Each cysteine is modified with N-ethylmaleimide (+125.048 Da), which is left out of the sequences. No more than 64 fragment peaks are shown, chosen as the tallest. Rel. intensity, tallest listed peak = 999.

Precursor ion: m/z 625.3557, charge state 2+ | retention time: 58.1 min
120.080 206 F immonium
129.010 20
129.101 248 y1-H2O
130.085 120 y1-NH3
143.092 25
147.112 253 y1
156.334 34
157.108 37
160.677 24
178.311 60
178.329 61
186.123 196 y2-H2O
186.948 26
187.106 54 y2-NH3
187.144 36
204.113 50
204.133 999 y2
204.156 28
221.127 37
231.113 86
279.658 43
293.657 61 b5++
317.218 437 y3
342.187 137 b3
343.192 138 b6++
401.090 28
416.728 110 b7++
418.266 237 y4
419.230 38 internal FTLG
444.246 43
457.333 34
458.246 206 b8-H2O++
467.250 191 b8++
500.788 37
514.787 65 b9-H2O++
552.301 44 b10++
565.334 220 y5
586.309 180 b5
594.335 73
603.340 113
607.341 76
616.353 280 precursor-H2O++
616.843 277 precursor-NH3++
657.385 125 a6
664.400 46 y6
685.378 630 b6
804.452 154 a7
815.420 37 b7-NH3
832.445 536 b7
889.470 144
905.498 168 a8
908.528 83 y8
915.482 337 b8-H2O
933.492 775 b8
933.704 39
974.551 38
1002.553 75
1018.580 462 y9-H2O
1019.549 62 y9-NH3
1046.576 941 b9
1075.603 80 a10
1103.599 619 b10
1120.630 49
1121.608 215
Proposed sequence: RGQPFVFTLGK
Estimated confidence: 0.99
Modified residues: none; Formula: C59H92N16O14; Precursor mass error: -0.8 ppm; Explained intensity: 86%; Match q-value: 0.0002; Precursor neutral mass: 1248.697 Da

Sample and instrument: The study covers Yarrowia lipolytica and Rhodotorula toruloides. Conditions of this sample: strain: IFO0880; material: cells; method: label-free data-dependent acquisition, Orbitrap Fusion Lumos. The proteins underwent trypsin digestion. The data were collected using HCD fragmentation.